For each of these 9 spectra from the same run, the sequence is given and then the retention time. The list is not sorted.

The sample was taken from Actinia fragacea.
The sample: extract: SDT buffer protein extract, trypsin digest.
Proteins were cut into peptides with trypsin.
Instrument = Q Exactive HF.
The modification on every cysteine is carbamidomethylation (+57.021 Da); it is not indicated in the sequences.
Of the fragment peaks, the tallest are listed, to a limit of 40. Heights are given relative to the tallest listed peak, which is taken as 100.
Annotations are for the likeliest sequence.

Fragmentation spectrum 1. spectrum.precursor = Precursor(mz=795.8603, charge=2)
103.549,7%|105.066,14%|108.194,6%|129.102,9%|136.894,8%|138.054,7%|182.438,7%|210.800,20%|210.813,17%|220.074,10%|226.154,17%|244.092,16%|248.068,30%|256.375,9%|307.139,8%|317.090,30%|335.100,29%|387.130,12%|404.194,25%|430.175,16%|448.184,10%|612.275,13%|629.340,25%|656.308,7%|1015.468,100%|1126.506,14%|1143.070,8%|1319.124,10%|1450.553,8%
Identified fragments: 307.14 = y2 +CK, 404.19 = y3 +P, 629.34 = y5 +PK, 1015.47 = y8 +PCE, 248.07 = b2 +SC, 335.10 = b3 +S, 448.18 = b4 +L, 129.10 = y1-H2O, 317.09 = b3-H2O, 430.18 = b4-H2O, 220.07 = a2, 226.15 = internal-PK, 387.13 = internal-PCE, 612.28 = internal-PCEPK
Call: SCSLQPCEPKPCK
Certainty: near certain
tR = 16.5 min

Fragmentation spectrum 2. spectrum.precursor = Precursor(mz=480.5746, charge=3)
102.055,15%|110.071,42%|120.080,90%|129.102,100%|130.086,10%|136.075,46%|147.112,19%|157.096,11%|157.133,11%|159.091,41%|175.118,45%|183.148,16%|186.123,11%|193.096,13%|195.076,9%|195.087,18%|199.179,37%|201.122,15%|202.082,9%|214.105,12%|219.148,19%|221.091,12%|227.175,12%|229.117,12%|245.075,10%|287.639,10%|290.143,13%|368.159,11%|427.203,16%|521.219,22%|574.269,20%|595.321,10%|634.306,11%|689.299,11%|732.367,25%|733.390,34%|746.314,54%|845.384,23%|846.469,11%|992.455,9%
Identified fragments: 175.12 = y1 +R, 290.14 = y2 +D, 427.20 = y3 +H, 214.11 = y3 2+, 574.27 = y4 +F, 287.64 = y4 2+, 689.30 = y5 +D, 746.31 = y6 +G, 845.38 = y7 +V, 992.46 = y8 +F, 595.32 = b5, 129.10 = internal-VG-CO, 157.10 = internal-VG, 193.10 = internal-GY-CO, 221.09 = internal-GY, 368.16 = internal-GYF, 110.07 = imm. H, 120.08 = imm. F, 136.08 = imm. Y
Call: KVGYFVGDFHDR
Certainty: near certain
tR = 29.9 min

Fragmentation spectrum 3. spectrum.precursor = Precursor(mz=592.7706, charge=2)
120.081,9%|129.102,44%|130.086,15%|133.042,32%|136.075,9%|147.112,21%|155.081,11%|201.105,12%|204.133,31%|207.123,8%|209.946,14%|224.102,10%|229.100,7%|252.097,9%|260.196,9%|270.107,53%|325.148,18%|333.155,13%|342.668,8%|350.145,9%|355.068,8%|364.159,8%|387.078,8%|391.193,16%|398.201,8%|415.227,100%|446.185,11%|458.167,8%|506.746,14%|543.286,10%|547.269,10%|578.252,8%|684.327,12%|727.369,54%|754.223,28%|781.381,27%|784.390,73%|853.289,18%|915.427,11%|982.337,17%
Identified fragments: 147.11 = y1 +K, 415.23 = y4 +PGN, 543.29 = y6 +GA, 727.37 = y8 +PS, 784.39 = y9 +G, 915.43 = y10 +M, 506.75 = y11 2+ +P, 270.11 = b3 +DGP, 458.17 = b5 +MG, 129.10 = y1-H2O, 130.09 = y1-NH3, 398.20 = y4-NH3, 252.10 = b3-H2O, 155.08 = internal-GP, 201.11 = internal-PM-CO, 229.10 = internal-PM
Call: DGPMGPSGAPGNK
Certainty: near certain
tR = 17.1 min

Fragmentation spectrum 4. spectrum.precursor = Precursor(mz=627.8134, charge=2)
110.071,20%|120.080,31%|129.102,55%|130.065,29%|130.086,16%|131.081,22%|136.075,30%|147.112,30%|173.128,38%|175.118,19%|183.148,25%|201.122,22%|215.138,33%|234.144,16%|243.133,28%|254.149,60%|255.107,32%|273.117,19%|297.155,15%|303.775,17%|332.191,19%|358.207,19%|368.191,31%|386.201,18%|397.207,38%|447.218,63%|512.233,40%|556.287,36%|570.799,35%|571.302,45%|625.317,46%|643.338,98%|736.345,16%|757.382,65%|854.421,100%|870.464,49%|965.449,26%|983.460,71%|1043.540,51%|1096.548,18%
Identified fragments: 147.11 = y1 +K, 234.14 = y2 +S, 397.21 = y3 +Y, 512.23 = y4 +D, 625.32 = y5 +I, 854.42 = y7 +TQ, 983.46 = y8 +E, 1096.55 = y9 +L, 129.10 = y1-H2O, 130.09 = y1-NH3, 736.35 = y6-NH3, 965.45 = y8-H2O, 254.15 = b3-H2O, 131.08 = a2, 136.08 = imm. Y
Call: ASLETQIDYSK
Certainty: near certain
tR = 31.5 min

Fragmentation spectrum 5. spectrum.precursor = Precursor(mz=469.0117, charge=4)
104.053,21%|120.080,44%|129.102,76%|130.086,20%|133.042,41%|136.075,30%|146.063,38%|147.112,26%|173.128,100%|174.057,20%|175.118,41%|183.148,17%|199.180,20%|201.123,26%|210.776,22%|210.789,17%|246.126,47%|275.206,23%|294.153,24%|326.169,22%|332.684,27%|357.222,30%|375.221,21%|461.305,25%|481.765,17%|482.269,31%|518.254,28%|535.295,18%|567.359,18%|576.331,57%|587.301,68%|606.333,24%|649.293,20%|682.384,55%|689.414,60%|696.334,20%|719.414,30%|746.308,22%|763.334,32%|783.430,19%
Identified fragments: 147.11 = y1 +K, 275.21 = y2 +K, 461.31 = y4 +SV, 576.33 = y5 +D, 689.41 = y6 +I, 481.77 = y8 2+ +CI, 201.12 = b2 +SI, 357.22 = b3 +R, 567.36 = b5 +PL, 682.38 = b6 +D, 783.43 = b7 +T, 129.10 = y1-H2O, 130.09 = y1-NH3, 173.13 = a2, 326.17 = internal-PLD, 482.27 = internal-RPLD, 133.04 = imm. C(cam)
Call: SIRPLDTQCIIDSVKK
Certainty: near certain
Likely also present: LNHVAIAVPDLDK (3+), giving 375.22 = y3, 535.30 = b5, 587.30 = y5, 719.41 = b7
tR = 41.6 min

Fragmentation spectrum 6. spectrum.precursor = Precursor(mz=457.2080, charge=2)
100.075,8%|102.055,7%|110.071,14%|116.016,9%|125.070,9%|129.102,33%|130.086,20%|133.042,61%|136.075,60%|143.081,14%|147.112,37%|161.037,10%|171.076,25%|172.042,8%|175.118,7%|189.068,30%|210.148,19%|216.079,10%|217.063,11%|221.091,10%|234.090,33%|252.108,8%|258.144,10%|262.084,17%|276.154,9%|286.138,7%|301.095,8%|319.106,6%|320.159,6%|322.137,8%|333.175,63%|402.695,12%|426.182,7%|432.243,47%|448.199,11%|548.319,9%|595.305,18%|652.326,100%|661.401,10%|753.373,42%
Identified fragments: 147.11 = y1 +K, 276.15 = y2 +E, 333.18 = y3 +G, 432.24 = y4 +V, 595.31 = y5 +Y, 652.33 = y6 +G, 753.37 = y7 +T, 262.08 = b2 +CT, 319.11 = b3 +G, 129.10 = y1-H2O, 130.09 = y1-NH3, 258.14 = y2-H2O, 301.10 = b3-H2O, 133.04 = a1, 234.09 = a2, 448.20 = parent-H2O 2+, 221.09 = internal-GY, 286.14 = internal-VGE, 320.16 = internal-GYV, 322.14 = internal-TGY, 102.06 = imm. E, 136.08 = imm. Y
Call: CTGYVGEK
Certainty: near certain
tR = 9.8 min

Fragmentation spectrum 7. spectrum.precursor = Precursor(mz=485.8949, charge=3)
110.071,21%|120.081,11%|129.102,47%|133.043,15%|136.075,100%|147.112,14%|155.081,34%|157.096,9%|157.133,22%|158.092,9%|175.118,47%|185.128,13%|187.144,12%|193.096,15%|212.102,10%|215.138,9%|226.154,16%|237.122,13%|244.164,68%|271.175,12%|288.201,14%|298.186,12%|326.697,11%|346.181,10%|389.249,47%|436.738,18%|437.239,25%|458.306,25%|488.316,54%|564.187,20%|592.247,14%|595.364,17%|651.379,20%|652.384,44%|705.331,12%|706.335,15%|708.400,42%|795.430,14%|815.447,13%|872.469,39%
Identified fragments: 175.12 = y1 +R, 288.20 = y2 +L, 389.25 = y3 +T, 488.32 = y4 +V, 651.38 = y5 +Y, 708.40 = y6 +G, 795.43 = y7 +S, 564.19 = b4, 158.09 = y1-NH3, 271.18 = y2-NH3, 133.04 = a1, 187.14 = internal-TL-CO, 215.14 = internal-TL, 136.08 = imm. Y
Call: CKDCPSGYVTLR
Certainty: near certain
tR = 24.1 min

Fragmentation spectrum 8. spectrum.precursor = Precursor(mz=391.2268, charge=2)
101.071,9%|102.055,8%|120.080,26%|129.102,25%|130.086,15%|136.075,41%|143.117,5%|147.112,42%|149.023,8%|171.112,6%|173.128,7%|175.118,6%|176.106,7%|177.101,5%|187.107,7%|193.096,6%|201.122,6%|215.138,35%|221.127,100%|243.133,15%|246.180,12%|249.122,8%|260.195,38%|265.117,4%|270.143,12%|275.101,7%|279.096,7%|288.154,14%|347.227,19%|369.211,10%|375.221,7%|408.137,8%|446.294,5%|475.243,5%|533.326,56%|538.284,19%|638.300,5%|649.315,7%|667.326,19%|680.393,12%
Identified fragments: 147.11 = y1 +K, 246.18 = y2 +V, 347.23 = y3 +T, 446.29 = y4 +V, 533.33 = y5 +S, 680.39 = y6 +F, 249.12 = b2 +TF, 129.10 = y1-H2O, 130.09 = y1-NH3, 215.14 = y4-NH3 2+, 221.13 = a2, 173.13 = internal-VT-CO, 187.11 = internal-SV, 201.12 = internal-VT, 270.14 = internal-SVT-H2O, 288.15 = internal-SVT, 120.08 = imm. F
Call: TFSVTVK
Certainty: near certain
tR = 25.3 min

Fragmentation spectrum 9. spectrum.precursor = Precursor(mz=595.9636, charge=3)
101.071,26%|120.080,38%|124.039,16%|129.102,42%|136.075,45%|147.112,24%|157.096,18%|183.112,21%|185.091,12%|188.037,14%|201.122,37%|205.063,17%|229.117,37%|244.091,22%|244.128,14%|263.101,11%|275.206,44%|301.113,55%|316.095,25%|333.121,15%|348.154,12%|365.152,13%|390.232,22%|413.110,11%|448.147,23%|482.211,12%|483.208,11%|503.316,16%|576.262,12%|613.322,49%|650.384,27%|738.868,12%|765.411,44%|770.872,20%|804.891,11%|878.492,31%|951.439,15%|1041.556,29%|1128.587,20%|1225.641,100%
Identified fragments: 147.11 = y1 +K, 275.21 = y2 +K, 390.23 = y3 +D, 503.32 = y4 +L, 650.38 = y5 +F, 765.41 = y6 +D, 878.49 = y7 +L, 1041.56 = y8 +Y, 1128.59 = y9 +S, 1225.64 = y10 +P, 613.32 = y10 2+, 229.12 = b2 +ID, 129.10 = y1-H2O, 770.87 = y13-NH3 2+, 201.12 = a2, 157.10 = internal-PS-CO, 185.09 = internal-PS, 205.06 = internal-GM[Oxidation], 244.09 = internal-DQ, 244.13 = internal-DK, 263.10 = internal-DF, 301.11 = internal-DQG, 333.12 = internal-QGM[Oxidation], 348.15 = internal-PSY, 448.15 = internal-DQGM[Oxidation], 576.26 = internal-PSYLD, 101.07 = imm. Q, 120.08 = imm. F, 136.08 = imm. Y
Call: IDQGM[Oxidation]PSYLDFLDKK
Certainty: near certain
tR = 53.8 min